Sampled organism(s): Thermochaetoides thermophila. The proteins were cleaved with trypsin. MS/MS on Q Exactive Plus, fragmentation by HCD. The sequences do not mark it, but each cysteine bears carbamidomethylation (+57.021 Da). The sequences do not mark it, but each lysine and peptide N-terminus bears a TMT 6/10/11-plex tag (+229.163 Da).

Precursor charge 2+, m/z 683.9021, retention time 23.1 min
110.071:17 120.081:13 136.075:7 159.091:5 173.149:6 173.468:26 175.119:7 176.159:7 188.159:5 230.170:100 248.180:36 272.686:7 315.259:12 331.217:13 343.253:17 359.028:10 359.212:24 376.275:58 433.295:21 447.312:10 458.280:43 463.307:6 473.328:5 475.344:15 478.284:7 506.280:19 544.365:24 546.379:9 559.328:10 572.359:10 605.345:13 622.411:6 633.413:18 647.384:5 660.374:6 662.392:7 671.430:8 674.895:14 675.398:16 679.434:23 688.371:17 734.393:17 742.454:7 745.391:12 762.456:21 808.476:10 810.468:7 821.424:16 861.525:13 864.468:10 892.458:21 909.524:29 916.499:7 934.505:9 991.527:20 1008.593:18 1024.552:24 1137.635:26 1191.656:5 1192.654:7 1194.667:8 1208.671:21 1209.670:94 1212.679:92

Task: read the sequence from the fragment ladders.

With m/z 683.9021 and charge 2+, the precursor has a neutral mass of 1365.790 Da.

y series, reading in from the C-terminus, initial value water plus a proton (19.018):
y1 376.275: +357.257 = K(+229.16)
y2 433.295: +57.020 = G
y3 546.379: +113.084 = L/I
y4 633.413: +87.034 = S
y5 762.456: +129.043 = E
y6 861.525: +99.069 = V
y7 1008.593: +147.068 = F
Spacing between the final y ion and MH+: 358.20 = E with the terminal +229.16

b series, N-terminal end first, starting from the mass of a proton (1.007):
b1 359.212: +358.205 = E with the terminal +229.16
b2 506.280: +147.068 = F
b3 605.345: +99.065 = V
b4 734.393: +129.048 = E
b5 821.424: +87.031 = S
b6 934.505: +113.081 = L/I
b7 991.527: +57.022 = G
Last b ion to MH+ minus water: 357.26 = K(+229.16)

It matches EFVESLGK, which is 1365.791 Da by calculation. Telling L from I takes more than these masses.

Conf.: confident
Interpreted peaks:
| m/z | ion |
|---|---|
| 230.170 | whole tag |
| 376.275 | y1+ |
| 359.212 | b1+ |
| 762.456 | y5+ |
| 433.295 | y2+ |
| 991.527 | b7+ |
| 506.280 | b2+ |
| 633.413 | y4+ |
| 1008.593 | y7+ |
| 734.393 | b4+ |
| 675.398 | prec-H2O++ iso1 |
| 821.424 | b5+ |
| 674.895 | prec-H2O++ |
| 605.345 | b3+ |
| 331.217 | a1+ |
| 120.081 | immonium F |
| 861.525 | y6+ |
| 546.379 | y3+ |
| 934.505 | b6+ |
| 478.284 | a2+ |
| 916.499 | b6-H2O+ |